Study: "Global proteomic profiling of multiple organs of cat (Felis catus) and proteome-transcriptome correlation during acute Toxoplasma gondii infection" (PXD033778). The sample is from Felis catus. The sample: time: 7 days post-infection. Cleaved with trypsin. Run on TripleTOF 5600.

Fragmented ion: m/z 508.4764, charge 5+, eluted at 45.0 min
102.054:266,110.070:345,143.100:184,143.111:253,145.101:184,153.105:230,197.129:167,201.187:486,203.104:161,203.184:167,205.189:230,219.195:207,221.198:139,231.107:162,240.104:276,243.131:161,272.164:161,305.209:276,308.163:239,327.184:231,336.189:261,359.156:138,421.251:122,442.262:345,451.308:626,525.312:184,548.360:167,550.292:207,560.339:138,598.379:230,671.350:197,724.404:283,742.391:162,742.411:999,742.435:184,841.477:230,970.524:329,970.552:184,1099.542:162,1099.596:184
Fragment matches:
102.054,Imm-E
110.070,Imm-H
272.164,b2++
305.209,whole tag
327.184,b3-H2O++
336.189,b3++
359.156,int. TEQ
421.251,b5++
525.312,b2-H2O+
550.292,b7++
598.379,y2+
724.404,b4-H2O+
742.411,b4+
841.477,b5+
970.524,b6+
Likeliest peptide: [+304.2054]-HTQAVEELTEQLEQFK[+304.2054]
Confidence: very likely, 90%
Modifications: an iTRAQ 8-plex tag on the N-terminus and an iTRAQ 8-plex tag on K16
Elemental formula: C98[13C]14H180N28[15N]2O36
Bond coverage: 7 of 15
Protein's organism: Felis catus
Precursor neutral mass: 2537.346 Da
Stretches of unproven order: H1-T2, L8-Q14, F15-K16